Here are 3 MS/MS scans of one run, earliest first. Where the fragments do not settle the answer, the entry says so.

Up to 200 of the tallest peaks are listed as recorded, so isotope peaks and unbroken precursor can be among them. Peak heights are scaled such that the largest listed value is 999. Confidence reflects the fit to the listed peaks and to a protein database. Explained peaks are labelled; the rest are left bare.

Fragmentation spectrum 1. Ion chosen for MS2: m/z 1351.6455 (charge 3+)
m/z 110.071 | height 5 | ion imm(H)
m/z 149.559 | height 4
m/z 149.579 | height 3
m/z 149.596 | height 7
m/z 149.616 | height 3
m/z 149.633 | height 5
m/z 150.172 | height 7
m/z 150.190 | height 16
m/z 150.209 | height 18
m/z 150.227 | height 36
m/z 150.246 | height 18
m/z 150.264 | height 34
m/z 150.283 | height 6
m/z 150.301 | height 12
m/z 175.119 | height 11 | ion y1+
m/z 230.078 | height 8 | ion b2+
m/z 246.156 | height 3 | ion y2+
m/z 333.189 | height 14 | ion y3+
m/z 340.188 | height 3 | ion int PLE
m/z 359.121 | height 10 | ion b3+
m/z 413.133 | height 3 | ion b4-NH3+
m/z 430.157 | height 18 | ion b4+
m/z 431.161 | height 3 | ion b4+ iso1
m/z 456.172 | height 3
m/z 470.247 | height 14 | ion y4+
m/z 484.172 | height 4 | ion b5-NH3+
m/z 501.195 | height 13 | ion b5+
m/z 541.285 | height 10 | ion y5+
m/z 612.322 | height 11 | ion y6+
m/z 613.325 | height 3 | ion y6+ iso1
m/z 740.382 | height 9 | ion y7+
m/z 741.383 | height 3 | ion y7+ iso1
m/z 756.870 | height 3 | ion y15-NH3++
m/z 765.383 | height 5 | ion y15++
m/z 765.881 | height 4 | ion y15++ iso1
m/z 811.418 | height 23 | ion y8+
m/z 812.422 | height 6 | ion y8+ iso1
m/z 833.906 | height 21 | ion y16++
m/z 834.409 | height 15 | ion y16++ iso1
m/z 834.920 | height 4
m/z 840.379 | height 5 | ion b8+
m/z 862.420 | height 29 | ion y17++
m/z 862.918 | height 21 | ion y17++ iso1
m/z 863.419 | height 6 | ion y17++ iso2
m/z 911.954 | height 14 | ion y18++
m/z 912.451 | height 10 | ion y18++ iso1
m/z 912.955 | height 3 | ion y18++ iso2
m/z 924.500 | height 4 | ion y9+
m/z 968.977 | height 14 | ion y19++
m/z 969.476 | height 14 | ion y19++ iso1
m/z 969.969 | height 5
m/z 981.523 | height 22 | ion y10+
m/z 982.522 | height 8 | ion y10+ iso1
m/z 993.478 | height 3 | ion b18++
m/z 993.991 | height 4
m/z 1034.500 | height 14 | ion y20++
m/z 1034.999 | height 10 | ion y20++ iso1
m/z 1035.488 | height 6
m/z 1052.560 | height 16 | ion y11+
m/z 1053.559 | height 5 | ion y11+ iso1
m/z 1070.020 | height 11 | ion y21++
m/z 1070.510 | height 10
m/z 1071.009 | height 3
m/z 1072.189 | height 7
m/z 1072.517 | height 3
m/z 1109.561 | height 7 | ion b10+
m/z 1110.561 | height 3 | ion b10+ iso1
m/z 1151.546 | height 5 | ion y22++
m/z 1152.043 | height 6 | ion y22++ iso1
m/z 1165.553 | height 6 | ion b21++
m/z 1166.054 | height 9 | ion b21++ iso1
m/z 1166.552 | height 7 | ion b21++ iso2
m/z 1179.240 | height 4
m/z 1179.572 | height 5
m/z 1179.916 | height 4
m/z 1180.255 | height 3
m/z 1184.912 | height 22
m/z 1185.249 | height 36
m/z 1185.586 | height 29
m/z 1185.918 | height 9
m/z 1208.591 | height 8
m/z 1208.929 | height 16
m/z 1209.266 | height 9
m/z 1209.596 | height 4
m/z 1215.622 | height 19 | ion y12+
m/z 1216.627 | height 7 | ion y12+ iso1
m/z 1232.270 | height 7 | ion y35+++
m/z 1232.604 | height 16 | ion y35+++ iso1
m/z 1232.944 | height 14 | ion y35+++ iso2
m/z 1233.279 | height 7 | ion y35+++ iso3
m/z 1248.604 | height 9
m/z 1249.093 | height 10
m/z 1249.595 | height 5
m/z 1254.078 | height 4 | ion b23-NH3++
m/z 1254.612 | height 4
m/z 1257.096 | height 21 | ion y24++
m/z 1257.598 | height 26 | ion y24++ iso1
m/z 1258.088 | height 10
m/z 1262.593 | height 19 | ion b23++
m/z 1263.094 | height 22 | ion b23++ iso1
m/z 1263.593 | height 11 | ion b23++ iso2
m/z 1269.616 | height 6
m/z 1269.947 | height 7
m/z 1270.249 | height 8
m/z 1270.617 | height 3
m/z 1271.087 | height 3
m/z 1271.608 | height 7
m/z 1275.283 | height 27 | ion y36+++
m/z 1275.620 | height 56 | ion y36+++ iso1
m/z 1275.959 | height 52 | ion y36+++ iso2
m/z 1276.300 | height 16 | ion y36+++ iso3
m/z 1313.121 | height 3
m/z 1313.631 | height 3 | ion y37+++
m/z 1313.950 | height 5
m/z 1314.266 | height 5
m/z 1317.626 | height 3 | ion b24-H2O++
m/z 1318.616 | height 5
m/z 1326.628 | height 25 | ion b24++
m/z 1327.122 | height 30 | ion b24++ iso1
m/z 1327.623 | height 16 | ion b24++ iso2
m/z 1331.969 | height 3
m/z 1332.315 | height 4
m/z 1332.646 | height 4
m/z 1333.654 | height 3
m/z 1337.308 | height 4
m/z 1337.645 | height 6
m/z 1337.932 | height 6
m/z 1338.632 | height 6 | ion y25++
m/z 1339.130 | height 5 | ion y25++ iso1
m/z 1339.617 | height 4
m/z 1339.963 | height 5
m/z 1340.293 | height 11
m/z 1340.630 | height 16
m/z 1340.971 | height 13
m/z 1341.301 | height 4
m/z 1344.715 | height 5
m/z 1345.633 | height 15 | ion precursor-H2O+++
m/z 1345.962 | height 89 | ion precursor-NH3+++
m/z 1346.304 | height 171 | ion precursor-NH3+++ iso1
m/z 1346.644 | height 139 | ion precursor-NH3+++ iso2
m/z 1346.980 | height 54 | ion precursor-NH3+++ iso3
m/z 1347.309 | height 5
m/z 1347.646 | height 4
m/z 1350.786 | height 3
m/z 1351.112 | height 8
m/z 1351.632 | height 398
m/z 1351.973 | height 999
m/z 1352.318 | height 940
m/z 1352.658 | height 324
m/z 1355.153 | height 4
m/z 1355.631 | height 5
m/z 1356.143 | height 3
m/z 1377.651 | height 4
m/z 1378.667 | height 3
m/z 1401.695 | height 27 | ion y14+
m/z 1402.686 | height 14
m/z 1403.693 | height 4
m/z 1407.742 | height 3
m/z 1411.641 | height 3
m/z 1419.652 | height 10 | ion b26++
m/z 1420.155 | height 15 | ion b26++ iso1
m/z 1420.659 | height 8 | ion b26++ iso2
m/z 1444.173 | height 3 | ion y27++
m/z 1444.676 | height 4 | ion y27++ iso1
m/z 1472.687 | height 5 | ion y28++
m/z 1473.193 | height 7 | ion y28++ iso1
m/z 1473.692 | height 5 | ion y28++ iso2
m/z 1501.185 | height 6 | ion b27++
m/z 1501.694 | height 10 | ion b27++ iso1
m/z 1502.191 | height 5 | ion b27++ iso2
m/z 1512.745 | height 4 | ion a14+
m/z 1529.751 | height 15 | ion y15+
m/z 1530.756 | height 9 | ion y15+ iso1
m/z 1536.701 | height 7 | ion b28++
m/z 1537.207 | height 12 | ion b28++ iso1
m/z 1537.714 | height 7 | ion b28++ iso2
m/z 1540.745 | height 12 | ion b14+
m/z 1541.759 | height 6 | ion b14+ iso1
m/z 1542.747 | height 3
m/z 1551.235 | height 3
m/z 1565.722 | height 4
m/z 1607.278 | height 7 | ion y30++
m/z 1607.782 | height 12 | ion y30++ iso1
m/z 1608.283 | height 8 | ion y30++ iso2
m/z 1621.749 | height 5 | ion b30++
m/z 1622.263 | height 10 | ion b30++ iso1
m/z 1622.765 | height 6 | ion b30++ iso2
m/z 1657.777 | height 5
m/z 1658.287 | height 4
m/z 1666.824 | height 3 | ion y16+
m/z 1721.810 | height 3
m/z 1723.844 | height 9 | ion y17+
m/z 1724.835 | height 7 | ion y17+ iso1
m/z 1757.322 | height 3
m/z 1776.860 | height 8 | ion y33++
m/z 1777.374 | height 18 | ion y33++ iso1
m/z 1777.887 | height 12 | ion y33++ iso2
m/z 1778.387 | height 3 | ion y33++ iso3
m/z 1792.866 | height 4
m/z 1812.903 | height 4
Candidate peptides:
1) NDEAAPLELRGPNYPNYAMNVGHQGEYAGIAQAAHSAR (very strong, 99%)
Chemical formula: C174H262N54O57S
Source protein: Methyl-coenzyme M reductase subunit alpha (mcrA, Q6LWZ5)

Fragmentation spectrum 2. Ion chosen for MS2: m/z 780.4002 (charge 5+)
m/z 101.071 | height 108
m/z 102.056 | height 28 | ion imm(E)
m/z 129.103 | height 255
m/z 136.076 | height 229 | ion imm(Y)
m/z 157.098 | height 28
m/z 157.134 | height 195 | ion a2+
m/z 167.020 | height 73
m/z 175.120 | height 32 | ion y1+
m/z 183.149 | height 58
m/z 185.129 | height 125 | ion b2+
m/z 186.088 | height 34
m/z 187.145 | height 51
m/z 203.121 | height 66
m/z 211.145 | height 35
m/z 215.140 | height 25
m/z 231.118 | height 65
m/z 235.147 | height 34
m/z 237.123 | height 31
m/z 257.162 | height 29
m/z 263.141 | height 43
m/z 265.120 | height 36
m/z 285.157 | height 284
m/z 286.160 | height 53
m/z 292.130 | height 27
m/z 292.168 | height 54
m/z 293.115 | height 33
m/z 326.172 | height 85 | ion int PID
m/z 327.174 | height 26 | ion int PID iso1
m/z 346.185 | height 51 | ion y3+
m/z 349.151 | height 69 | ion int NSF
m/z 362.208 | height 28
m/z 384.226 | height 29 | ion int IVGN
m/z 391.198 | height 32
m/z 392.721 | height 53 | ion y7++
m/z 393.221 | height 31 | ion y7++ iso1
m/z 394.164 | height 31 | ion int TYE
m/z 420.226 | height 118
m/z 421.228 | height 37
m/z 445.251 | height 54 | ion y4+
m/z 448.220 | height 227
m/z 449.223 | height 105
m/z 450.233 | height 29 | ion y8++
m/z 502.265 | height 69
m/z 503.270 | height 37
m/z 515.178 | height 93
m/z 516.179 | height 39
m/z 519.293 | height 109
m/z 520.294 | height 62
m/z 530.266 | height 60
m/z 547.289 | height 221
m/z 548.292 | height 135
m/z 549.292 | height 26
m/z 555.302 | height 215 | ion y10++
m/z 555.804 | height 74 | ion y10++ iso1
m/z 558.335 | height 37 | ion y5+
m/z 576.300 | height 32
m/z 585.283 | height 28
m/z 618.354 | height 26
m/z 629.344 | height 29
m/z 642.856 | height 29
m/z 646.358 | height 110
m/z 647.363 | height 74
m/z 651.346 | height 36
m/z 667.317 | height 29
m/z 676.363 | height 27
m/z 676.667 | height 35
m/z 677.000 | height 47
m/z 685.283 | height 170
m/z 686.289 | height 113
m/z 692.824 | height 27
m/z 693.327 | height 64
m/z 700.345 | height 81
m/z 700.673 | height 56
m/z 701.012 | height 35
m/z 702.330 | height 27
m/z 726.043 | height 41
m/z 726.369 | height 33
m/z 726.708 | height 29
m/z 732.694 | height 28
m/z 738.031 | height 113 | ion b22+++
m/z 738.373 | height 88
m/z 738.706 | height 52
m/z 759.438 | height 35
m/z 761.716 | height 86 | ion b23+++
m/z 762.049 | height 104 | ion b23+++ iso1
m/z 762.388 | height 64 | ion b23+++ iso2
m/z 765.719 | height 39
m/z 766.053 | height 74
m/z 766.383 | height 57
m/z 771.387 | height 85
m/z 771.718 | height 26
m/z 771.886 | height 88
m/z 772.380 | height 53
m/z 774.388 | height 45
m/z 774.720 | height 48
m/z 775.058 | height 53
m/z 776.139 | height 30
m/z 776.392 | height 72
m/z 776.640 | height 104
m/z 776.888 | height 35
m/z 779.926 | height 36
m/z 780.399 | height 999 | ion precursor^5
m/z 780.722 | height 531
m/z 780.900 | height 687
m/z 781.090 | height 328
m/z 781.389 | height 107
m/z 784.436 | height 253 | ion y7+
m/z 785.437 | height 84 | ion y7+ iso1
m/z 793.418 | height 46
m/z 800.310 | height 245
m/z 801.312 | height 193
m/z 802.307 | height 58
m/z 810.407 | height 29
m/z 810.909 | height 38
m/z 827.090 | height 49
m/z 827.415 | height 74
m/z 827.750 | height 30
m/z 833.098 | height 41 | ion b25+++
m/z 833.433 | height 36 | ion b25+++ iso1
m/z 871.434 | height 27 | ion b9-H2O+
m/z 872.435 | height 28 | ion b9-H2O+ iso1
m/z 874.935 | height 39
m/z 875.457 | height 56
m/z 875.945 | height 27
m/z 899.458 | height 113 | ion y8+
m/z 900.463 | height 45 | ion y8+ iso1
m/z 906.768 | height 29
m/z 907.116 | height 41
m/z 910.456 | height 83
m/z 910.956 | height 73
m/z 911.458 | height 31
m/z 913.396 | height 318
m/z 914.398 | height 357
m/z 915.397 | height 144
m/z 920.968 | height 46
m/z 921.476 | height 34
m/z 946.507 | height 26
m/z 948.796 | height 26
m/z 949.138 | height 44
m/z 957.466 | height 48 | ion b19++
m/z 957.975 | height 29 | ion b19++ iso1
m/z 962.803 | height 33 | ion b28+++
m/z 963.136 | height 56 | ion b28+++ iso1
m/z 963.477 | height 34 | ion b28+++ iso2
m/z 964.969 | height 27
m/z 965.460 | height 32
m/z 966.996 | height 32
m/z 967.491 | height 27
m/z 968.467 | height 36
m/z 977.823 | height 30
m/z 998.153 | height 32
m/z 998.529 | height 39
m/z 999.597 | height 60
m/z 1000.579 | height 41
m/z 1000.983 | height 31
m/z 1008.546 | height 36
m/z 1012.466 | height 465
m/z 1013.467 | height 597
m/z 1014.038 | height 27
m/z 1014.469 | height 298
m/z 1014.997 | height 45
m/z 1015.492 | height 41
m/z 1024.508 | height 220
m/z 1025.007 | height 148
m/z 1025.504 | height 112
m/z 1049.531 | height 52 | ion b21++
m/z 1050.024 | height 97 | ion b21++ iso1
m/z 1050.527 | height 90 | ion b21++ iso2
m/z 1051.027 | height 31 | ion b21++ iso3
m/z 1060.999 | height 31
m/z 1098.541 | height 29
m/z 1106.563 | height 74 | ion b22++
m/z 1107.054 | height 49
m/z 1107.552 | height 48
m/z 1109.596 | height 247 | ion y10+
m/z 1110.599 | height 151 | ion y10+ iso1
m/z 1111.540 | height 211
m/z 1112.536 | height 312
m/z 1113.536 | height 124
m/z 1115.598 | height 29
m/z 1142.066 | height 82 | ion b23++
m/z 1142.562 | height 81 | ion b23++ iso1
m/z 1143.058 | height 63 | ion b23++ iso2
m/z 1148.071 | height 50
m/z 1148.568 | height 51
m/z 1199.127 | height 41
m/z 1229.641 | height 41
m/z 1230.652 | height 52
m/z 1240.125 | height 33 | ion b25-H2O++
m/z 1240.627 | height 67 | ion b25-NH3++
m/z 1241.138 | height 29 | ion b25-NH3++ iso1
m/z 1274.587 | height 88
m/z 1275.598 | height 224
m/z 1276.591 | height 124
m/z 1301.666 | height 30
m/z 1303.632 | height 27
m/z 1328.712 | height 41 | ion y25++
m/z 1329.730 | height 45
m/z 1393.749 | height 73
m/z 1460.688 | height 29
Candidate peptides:
1) AIVGENSFAHESGIHAHGVLANALTYEPIDPEIVGNR (strong, 90%)
Chemical formula: C172H265N49O55
Source protein: 2-isopropylmalate synthase (leuA, Q6LYC8)

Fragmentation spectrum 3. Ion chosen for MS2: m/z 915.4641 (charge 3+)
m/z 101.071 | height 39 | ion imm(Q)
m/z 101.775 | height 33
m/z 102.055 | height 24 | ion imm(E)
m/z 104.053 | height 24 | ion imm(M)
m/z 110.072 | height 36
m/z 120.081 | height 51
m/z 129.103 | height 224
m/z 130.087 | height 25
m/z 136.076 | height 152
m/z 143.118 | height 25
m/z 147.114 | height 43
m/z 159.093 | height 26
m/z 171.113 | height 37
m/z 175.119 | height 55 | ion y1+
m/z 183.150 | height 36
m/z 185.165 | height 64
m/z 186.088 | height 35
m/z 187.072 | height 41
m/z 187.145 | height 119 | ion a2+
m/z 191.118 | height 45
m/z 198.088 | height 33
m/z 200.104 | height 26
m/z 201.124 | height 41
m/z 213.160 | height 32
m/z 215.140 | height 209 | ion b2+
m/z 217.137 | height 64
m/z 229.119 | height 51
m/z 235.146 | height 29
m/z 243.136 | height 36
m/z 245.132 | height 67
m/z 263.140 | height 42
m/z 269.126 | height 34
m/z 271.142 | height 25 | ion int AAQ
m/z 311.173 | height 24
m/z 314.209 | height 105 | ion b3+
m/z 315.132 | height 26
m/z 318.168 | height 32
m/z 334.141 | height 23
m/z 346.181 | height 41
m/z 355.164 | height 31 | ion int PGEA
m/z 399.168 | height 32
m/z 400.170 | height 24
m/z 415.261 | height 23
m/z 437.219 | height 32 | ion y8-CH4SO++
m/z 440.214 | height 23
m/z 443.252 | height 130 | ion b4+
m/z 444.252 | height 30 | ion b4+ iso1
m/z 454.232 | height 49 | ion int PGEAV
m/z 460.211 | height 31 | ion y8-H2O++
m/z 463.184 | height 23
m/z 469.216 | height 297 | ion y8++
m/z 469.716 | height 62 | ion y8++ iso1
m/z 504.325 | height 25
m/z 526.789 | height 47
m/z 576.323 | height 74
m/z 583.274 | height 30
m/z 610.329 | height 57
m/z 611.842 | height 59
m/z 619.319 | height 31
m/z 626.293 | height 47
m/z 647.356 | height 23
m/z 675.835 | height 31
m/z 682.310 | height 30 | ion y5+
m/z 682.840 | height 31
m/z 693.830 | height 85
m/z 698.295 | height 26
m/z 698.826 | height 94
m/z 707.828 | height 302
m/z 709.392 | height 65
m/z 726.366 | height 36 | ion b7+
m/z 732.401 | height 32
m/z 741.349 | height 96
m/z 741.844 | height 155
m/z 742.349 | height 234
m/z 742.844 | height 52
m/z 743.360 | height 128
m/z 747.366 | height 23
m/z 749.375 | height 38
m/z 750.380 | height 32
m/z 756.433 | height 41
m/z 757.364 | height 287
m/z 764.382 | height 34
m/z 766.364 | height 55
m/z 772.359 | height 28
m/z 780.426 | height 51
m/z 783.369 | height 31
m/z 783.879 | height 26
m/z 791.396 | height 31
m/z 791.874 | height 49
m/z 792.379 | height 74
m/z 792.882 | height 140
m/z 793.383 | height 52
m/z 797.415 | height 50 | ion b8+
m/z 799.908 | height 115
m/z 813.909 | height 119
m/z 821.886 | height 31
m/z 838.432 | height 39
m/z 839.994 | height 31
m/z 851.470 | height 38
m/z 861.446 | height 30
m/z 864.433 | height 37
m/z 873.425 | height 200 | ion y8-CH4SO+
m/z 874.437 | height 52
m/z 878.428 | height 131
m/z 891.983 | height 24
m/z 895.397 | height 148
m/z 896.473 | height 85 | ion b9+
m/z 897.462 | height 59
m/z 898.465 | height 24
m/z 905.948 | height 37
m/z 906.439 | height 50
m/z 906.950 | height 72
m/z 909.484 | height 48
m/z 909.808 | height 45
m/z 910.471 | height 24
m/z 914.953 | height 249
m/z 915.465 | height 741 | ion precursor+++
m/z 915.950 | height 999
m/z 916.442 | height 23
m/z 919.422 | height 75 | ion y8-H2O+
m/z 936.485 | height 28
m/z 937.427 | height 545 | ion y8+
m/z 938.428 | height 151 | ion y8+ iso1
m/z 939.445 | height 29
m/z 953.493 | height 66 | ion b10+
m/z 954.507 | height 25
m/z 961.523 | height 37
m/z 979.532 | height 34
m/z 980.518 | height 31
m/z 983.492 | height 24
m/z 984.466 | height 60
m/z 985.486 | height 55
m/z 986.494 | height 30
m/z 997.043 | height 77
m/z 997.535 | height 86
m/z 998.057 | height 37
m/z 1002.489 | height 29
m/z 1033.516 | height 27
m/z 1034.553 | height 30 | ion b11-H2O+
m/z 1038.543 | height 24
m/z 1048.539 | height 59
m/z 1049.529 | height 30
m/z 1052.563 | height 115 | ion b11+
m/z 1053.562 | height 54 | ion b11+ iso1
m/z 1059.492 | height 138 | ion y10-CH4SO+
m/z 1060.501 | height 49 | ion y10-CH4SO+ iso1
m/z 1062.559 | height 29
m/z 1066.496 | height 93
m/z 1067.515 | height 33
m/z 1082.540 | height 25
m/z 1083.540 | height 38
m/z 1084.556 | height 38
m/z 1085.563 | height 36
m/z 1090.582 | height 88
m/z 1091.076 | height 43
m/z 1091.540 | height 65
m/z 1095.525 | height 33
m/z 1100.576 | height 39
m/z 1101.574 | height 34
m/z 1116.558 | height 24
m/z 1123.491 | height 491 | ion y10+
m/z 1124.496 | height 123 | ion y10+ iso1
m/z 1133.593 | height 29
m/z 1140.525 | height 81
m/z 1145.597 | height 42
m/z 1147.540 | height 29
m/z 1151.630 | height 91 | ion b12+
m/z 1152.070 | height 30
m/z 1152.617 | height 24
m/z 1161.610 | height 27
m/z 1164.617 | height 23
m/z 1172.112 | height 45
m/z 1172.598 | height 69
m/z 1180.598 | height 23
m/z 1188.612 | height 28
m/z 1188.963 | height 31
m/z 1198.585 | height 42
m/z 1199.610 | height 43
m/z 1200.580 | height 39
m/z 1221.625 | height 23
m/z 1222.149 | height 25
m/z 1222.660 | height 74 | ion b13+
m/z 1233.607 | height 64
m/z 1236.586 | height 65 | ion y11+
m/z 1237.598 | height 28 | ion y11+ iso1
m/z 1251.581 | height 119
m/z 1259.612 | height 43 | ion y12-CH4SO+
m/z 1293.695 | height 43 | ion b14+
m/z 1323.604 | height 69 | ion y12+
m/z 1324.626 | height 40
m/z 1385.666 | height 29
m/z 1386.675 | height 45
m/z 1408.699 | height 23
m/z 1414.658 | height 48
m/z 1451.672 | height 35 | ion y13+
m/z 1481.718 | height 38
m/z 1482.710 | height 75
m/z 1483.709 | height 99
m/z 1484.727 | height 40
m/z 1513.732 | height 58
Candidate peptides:
1) TLVEPGEAVGVVAAQSIGEPGTQM(+15.99)TMR (moderate, 65%)
2) TLVEPGEAVGVVAAQSIGEPGTQMTM(+15.99)R (very weak, 30%)
Source protein: DNA-directed RNA polymerase subunit Rpo1C (rpo1C, Q6LXI7)

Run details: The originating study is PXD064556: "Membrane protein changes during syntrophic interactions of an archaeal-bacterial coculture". The study covers Nitratidesulfovibrio vulgaris str. Hildenborough and Methanococcus maripaludis S2. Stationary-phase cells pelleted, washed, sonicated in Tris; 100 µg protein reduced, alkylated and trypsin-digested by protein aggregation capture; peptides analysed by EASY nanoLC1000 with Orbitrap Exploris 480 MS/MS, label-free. Sample conditions: treatment: monoculture; material: whole cells; medium: CCMA medium, anaerobic, 37 °C; time: stationary phase. Cleavage enzyme: trypsin. Measured on Orbitrap Exploris 480 (HCD).